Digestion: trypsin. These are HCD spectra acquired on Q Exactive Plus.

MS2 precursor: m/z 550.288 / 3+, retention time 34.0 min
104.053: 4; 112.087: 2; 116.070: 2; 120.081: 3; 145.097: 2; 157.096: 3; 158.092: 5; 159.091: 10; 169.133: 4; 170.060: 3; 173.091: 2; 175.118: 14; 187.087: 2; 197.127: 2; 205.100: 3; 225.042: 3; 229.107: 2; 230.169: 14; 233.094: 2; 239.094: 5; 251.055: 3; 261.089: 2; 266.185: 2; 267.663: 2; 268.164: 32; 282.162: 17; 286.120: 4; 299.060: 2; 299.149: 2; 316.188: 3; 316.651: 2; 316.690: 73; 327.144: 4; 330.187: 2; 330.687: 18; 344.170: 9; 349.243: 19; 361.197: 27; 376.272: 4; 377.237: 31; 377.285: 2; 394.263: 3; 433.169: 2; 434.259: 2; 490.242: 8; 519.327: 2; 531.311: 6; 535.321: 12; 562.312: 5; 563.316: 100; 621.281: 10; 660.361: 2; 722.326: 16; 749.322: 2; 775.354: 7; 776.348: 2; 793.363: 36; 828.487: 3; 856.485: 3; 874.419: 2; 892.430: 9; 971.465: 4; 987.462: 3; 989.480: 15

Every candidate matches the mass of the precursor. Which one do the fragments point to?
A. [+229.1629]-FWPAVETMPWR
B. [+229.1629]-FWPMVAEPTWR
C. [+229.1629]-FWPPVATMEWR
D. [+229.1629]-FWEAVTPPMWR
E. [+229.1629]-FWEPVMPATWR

Answer: C
Matched b and y ions stand at 6 for A, 6 for B, 12 for C, 4 for D and 4 for E.

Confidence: 0.99
Peak annotations:
* 104.05 = M immonium
* 112.09 = R-NH3 immonium
* 120.08 = F immonium
* 145.10 = int AT-CO
* 158.09 = y1-NH3
* 159.09 = W immonium
* 169.13 = int PV-CO
* 173.09 = int AT
* 175.12 = y1
* 197.13 = int PV
* 205.10 = int TM-CO
* 230.17 = whole tag
* 233.09 = int TM
* 261.09 = int ME
* 268.16 = int PVA
* 344.17 = y2-NH3
* 349.24 = a1
* 361.20 = y2
* 377.24 = b1
* 490.24 = y3
* 535.32 = a2
* 563.32 = b2
* 621.28 = y4
* 660.36 = b3
* 722.33 = y5
* 775.35 = y6-H2O
* 793.36 = y6
* 856.49 = b5
* 874.42 = y7-H2O
* 892.43 = y7
* 971.47 = y8-H2O
* 989.48 = y8